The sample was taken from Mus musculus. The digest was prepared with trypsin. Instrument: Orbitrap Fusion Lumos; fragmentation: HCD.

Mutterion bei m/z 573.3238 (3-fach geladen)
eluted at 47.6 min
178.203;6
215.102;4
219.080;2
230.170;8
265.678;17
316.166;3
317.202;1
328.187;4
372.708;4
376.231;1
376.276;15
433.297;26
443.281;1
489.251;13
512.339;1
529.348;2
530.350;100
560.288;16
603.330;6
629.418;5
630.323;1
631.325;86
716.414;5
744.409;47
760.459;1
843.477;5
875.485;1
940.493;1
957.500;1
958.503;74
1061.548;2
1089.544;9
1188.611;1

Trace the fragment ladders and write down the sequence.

A precursor at m/z 573.3238 with charge 3+ means a neutral mass of 1716.950 Da.

y ladder (C-terminus first), start = water + proton (19.018):
y1 376.276: +357.258 = K(+229.16)
y2 433.297: +57.021 = G
y3 530.350: +97.053 = P
y4 629.418: +99.068 = V
y5 760.459: +131.041 = M
y6 875.485: +115.026 = D
Gap from the last y ion to MH+: 842.47 = an unresolved gap

b series, N-terminal end first, starting from the mass of a proton (1.007):
b1 317.202: +316.195 = S with the terminal +229.16
b3 489.251: +172.049 = a gap that may be D + G (this step gives no order)
b4 560.288: +71.037 = A
b5 631.325: +71.037 = A
b6 744.409: +113.084 = L/I
b7 843.477: +99.068 = V
b8 958.503: +115.026 = D
b9 1089.544: +131.041 = M
b10 1188.611: +99.067 = V
From: last b ion; to: whole peptide (MH+ - H2O); difference: 511.34 = an unresolved gap

From these steps alone: (tmt)-S[gap 172.049]AALVDMVPGK(tmt). L is written for L/I.

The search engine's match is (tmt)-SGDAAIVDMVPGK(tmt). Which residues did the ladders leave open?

Gap 172.049 -> GD (172.048)
Whole peptide: calculated 1716.949 Da, measured 1716.950.

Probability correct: 99%
Peak annotations: 215.102 int. VD, 230.170 tag ion, 265.678 y3^2+, 317.202 b1, 328.187 int. IVD, 376.276 y1, 433.297 y2, 489.251 b3, 512.339 y3-H2O, 530.350 y3, 560.288 b4, 603.330 a5, 629.418 y4, 631.325 b5, 716.414 a6, 744.409 b6, 760.459 y5, 843.477 b7, 875.485 y6, 940.493 b8-H2O, 958.503 b8, 1061.548 a9, 1089.544 b9, 1188.611 b10